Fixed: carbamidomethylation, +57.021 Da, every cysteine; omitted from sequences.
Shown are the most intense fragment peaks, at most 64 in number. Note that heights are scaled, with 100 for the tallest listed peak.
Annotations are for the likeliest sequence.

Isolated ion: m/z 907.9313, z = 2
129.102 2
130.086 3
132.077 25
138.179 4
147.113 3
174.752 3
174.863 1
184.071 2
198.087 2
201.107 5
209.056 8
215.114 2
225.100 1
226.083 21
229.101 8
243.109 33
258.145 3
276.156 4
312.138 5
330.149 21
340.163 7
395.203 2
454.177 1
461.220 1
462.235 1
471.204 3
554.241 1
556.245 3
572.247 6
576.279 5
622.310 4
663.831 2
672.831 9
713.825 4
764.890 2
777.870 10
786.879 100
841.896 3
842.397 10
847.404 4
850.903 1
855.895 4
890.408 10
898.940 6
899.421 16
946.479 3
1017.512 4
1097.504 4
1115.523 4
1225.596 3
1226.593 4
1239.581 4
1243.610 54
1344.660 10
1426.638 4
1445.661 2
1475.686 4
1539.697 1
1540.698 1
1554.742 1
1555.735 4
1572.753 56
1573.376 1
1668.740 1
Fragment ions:
m/z 147.113: y1
m/z 276.156: y2
m/z 462.235: y3
m/z 576.279: y4
m/z 847.404: y6
m/z 946.479: y7
m/z 1017.512: y8
m/z 1243.610: y10
m/z 622.310: y10²⁺
m/z 1344.660: y11
m/z 672.831: y11²⁺
m/z 1475.686: y12
m/z 1572.753: y13
m/z 786.879: y13²⁺
m/z 850.903: y14²⁺
m/z 243.109: b2
m/z 340.163: b3
m/z 471.204: b4
m/z 572.247: b5
m/z 1239.581: b11
m/z 1539.697: b13
m/z 1668.740: b14
m/z 129.102: y1-H2O
m/z 130.086: y1-NH3
m/z 258.145: y2-H2O
m/z 1225.596: y10-H2O
m/z 1226.593: y10-NH3
m/z 663.831: y11-H2O²⁺
m/z 1554.742: y13-H2O
m/z 1555.735: y13-NH3
m/z 777.870: y13-H2O²⁺
m/z 841.896: y14-H2O²⁺
m/z 842.397: y14-NH3²⁺
m/z 225.100: b2-H2O
m/z 226.083: b2-NH3
m/z 454.177: b4-NH3
m/z 554.241: b5-H2O
m/z 215.114: a2
m/z 899.421: p-NH3²⁺
m/z 201.107: internal-PM-CO
m/z 229.101: internal-PM
m/z 312.138: internal-PMT-H2O
m/z 330.149: internal-PMT
m/z 556.245: internal-PMTPE
m/z 1540.698: b13+i
Peptide call: NQPMTPEAVRDNWEK [confident]
Chemical formula: C77H119N23O26S | Precursor error: +3.5 ppm | Cleavages seen: 12 of 14 | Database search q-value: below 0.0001 | Organism: Mus musculus | Precursor neutral mass: 1813.848 Da | Stretches of unproven order: P6-E7, R10-D11

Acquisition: Sample organism: Mus musculus. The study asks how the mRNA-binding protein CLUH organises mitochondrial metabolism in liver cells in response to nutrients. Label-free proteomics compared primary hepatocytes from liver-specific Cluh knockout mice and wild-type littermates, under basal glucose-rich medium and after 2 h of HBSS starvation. Experimental condition: material: primary hepatocytes; genotype: liver-specific Cluh knockout. Enzyme: trypsin. Recorded with HCD fragmentation (instrument: Q Exactive).